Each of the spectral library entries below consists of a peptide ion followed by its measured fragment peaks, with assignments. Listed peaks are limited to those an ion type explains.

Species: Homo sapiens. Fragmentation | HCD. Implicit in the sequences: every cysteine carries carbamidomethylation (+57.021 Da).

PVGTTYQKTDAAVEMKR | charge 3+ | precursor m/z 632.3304
129.103 16 int(VG-CO)
136.076 8 immonium Y
157.098 6 int(VG)
169.134 100 a2
175.120 27 y1
197.130 29 b2
254.151 11 b3
292.131 3 int(YQ)
355.198 6 b4
434.256 15 y3
546.269 6 b10++
563.300 22 y4
574.812 11 y10++
601.303 3 b6-H2O
626.326 8 precursor-H2O+++
630.326 6 y11-NH3++
662.366 19 y5
720.371 10 y12++
733.404 24 y6
747.376 6 b7
770.891 12 y13++
804.441 32 y7
821.420 9 y14++
840.926 14 y15-H2O++
849.930 100 y15++
890.952 6 y16-NH3++
899.464 28 y16++
919.470 28 y8
1020.519 46 y9
1148.616 23 y10
Assignment confidence: very strong, 99%